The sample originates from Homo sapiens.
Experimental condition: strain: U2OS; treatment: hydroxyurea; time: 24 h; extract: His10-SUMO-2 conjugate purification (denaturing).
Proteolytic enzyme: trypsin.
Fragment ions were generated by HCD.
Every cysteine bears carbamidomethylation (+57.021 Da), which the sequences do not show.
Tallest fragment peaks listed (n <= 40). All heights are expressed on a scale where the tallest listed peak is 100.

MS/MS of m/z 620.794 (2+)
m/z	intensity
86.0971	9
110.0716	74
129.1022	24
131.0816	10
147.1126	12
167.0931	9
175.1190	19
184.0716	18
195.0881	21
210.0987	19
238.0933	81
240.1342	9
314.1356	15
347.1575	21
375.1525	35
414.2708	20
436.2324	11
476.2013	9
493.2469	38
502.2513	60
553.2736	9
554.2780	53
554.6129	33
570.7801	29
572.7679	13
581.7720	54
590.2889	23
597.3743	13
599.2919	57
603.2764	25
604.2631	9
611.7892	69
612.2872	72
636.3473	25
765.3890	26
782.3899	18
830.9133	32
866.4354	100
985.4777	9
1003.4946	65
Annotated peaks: y1 +R (175.12), y3 +FN (436.23), y5 +TV (636.35), y6 +E (765.39), y7 +T (866.44), y8 +H (1003.49), y8^2 (502.25), y9^2 +H (570.78), b2 +(+43.01)-GH (238.09), b3 +H (375.15), b4 +T (476.20), y8-H2O (985.48), y8-H2O^2 (493.25), a2 (210.10), a3 (347.16), precursor-H2O^2 (611.79), precursor-NH3^2 (612.29), imm. H (110.07)
Likeliest peptide: (+43.01)-GHHTETVFNR
Match probability: 0.99
Not ruled out: none
Modifications: carbamylation on the N-terminus | Matched intensity: 61% | Cleavages seen: 7 of 9 | Source protein: Chromodomain-helicase-DNA-binding protein 8 (CHD8, Q9HCK8) | Residues: 2395-2404 | Organism: Homo sapiens | Precursor neutral mass: 1239.573 Da